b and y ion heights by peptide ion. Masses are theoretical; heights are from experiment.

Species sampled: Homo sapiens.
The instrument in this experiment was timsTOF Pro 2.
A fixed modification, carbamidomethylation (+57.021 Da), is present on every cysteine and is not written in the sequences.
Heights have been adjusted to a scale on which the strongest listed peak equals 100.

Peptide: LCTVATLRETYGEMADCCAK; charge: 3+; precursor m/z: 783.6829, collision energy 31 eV
[274.1220]=37 = b2
[375.1697]=42 = b3
[378.1806]=34 = y3
[428.1615]=66 = y7++
[474.2381]=47 = b4
[521.1935]=91 = y9++
[522.7789]=62 = b9++
[545.2752]=42 = b5
[573.3028]=46 = b10++
[602.7252]=56 = y10++
[653.2382]=48 = y5
[653.2490]=36 = y11++
[654.8345]=48 = b11++
[724.2753]=18 = y6
[747.8665]=39 = b13++
[795.8209]=38 = y13++
[855.3157]=52 = y7
[902.8868]=51 = y15++
[906.4188]=46 = b16++
[938.4053]=57 = y16++
[984.3583]=35 = y8
[987.9395]=75 = y17++
[1038.4634]=100 = y18++
[1041.3798]=39 = y9
[1044.5507]=20 = b9
[1118.4788]=37 = y19++
[1145.5983]=32 = b10
[1494.7257]=40 = b13

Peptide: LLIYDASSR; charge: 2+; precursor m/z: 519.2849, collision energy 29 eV
[262.1510]=53 = y2
[420.2201]=41 = y4
[535.2471]=77 = y5
[698.3104]=85 = y6
[811.3945]=100 = y7
[924.4785]=36 = y8

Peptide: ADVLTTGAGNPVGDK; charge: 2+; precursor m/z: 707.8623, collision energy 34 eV
[286.1397]=27 = b3
[319.1612]=26 = y3
[399.2238]=34 = b4
[418.2296]=35 = y4
[500.2715]=38 = b5
[515.2824]=29 = y5
[601.3192]=47 = b6
[629.3253]=46 = y6
[658.3406]=26 = b7
[686.3468]=48 = y7
[729.3777]=40 = b8
[757.3839]=67 = y8
[786.3992]=27 = b9
[814.4053]=100 = y9
[900.4421]=24 = b10
[915.4531]=91 = y10
[1016.5007]=73 = y11
[1096.5634]=18 = b12
[1129.5848]=28 = y12

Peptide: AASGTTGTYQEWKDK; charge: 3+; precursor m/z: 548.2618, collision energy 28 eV
[262.1397]=6 = y2
[390.2347]=20 = y3
[489.2303]=37 = b6
[549.2667]=47 = y8++
[576.3140]=35 = y4
[577.7775]=55 = y9++
[628.3013]=67 = y10++
[678.8251]=66 = y11++
[705.3566]=33 = y5
[707.3359]=55 = y12++
[750.8519]=100 = y13++
[786.3705]=63 = y14++
[833.4152]=34 = y6
[996.4785]=52 = y7
[1097.5262]=29 = y8
[1154.5476]=39 = y9
[1255.5953]=7 = y10

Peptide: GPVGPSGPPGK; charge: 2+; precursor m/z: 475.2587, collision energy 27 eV
[254.1499]=7 = b3
[301.1870]=13 = y3
[311.1714]=13 = b4
[398.2398]=12 = y4
[408.2242]=6 = b5
[455.2613]=13 = y5
[495.2562]=2 = b6
[542.2933]=6 = y6
[552.2776]=6 = b7
[639.3461]=53 = y7
[649.3304]=8 = b8
[696.3675]=100 = y8
[746.3832]=9 = b9
[795.4359]=31 = y9
[803.4046]=5 = b10
[892.4887]=3 = y10

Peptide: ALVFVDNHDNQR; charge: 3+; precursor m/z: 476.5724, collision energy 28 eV
[335.1568]=79 = y5++
[392.1783]=68 = y6++
[417.2205]=53 = y3
[449.6917]=17 = y7++
[499.2259]=58 = y8++
[532.2474]=52 = y4
[572.7601]=61 = y9++
[622.2944]=82 = y10++
[669.3063]=35 = y5
[783.3492]=100 = y6
[898.3762]=34 = y7
[997.4446]=39 = y8
[1144.5131]=38 = y9

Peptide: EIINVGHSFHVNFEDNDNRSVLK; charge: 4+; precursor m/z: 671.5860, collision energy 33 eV
[446.2973]=32 = y4
[470.2609]=20 = b4
[473.2592]=60 = y8++
[602.3984]=46 = y5
[617.3224]=44 = b11++
[668.8282]=28 = y11++
[716.4413]=57 = y6
[725.8497]=44 = y12++
[775.3839]=69 = y13++
[831.4683]=32 = y7
[917.4476]=100 = y15++
[945.5112]=16 = y8
[960.9636]=56 = y16++
[984.4478]=40 = b17++
[997.5101]=22 = b9
[1029.4930]=32 = y17++
[1058.0038]=38 = y18++
[1060.5382]=24 = y9
[1164.5594]=47 = y20++
[1336.6492]=28 = y11

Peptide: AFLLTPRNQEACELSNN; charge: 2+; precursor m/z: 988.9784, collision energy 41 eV
[332.1969]=51 = b3
[334.1357]=32 = y3
[445.2809]=40 = b4
[546.3286]=100 = b5
[576.2624]=49 = y5
[736.2930]=50 = y6
[807.3301]=52 = y7
[913.5254]=34 = b8
[1041.5840]=21 = b9
[1170.6266]=21 = b10
[1178.4742]=20 = y10
[1431.6282]=21 = y12
[1532.6758]=8 = y13
[1643.8210]=9 = b14

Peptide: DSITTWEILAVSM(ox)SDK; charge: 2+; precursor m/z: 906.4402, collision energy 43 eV
[349.1718]=63 = y3
[417.1980]=42 = b4
[496.2072]=41 = y4
[518.2457]=31 = b5
[583.2392]=58 = y5
[682.3076]=53 = y6
[704.3250]=37 = b6
[753.3447]=21 = y7
[833.3676]=69 = b7
[866.4288]=61 = y8
[946.4517]=35 = b8
[979.5129]=54 = y9
[1059.5356]=32 = b9
[1108.5554]=100 = y10
[1130.5729]=23 = b10
[1294.6348]=13 = y11
[1496.7301]=9 = y13

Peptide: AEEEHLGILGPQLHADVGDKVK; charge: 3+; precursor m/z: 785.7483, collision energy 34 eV
[374.2762]=65 = y3
[484.7616]=100 = y9++
[489.3031]=39 = y4
[546.3246]=11 = y5
[596.2311]=71 = b5
[637.8224]=66 = b12++
[645.3930]=43 = y6
[653.8593]=69 = y12++
[682.3701]=47 = y13++
[694.3644]=55 = b13++
[709.3151]=57 = b6
[738.9121]=80 = y14++
[760.4199]=71 = y7
[762.8939]=43 = b14++
[798.4125]=73 = b15++
[823.9648]=44 = y16++
[831.4570]=9 = y8
[855.9259]=52 = b16++
[879.4207]=22 = b8
[880.5069]=76 = y17++
[949.0363]=58 = y18++
[968.5160]=58 = y9
[991.4843]=56 = b19++
[992.5048]=57 = b9
[1049.5262]=29 = b10
[1055.5319]=75 = b20++
[1209.6586]=59 = y11
[1363.7328]=9 = y13
[1387.7216]=27 = b13

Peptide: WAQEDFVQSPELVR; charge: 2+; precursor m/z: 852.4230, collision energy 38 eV
[258.1237]=21 = b2
[386.1823]=80 = b3
[515.2249]=56 = b4
[516.3140]=58 = y4
[613.3668]=50 = y5
[630.2518]=9 = b5
[700.3988]=84 = y6
[777.3203]=100 = b6
[828.4574]=73 = y7
[876.3887]=57 = b7
[927.5258]=60 = y8
[1004.4472]=55 = b8
[1074.5942]=73 = y9
[1091.4792]=9 = b9
[1189.6212]=58 = y10
[1318.6637]=84 = y11
[1430.6587]=69 = b12
[1446.7223]=33 = y12
[1517.7594]=23 = y13